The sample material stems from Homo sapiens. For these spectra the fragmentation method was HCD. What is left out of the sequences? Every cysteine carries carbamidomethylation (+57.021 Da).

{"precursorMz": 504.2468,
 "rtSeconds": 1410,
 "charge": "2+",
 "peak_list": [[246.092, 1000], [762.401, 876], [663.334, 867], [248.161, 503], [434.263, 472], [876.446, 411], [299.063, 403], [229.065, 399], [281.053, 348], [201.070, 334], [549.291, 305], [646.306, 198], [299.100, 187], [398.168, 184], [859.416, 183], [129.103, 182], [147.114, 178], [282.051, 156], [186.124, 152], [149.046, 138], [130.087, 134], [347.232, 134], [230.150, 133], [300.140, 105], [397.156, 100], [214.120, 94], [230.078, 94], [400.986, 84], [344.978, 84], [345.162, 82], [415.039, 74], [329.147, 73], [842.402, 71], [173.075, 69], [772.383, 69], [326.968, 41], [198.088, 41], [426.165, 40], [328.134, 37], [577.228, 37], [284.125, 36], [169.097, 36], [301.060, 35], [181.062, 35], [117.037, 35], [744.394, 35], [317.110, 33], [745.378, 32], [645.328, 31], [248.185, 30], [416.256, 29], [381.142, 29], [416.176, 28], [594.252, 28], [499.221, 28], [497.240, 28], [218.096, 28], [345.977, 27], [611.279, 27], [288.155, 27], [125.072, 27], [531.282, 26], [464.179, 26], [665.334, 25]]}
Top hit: MNVNDSVTK
Confidence: high
PTMs: none
Formula: C40H70N12O16S
Error: +3.7 ppm
Share of listed intensity explained: 71%
Measured neutral mass: 1006.479 Da
Labelled peaks: 147.114 (y1) | 248.161 (y2) | 347.232 (y3) | 434.263 (y4) | 549.291 (y5) | 663.334 (y6) | 762.401 (y7) | 876.446 (y8) | 246.092 (b2) | 345.162 (b3) | 129.103 (y1-H2O) | 130.087 (y1-NH3) | 230.150 (y2-H2O) | 416.256 (y4-H2O) | 531.282 (y5-H2O) | 645.328 (y6-H2O) | 646.306 (y6-NH3) | 744.394 (y7-H2O) | 745.378 (y7-NH3) | 859.416 (y8-NH3) | 229.065 (b2-NH3) | 328.134 (b3-NH3) | 218.096 (a2) | 186.124 (int(NV-CO)) | 214.120 (int(NV)) | 230.078 (int(ND)) | 288.155 (int(SVT)) | 299.100 (int(NDS-H2O)) | 317.110 (int(NDS)) | 329.147 (int(VND)) | 416.176 (int(VNDS))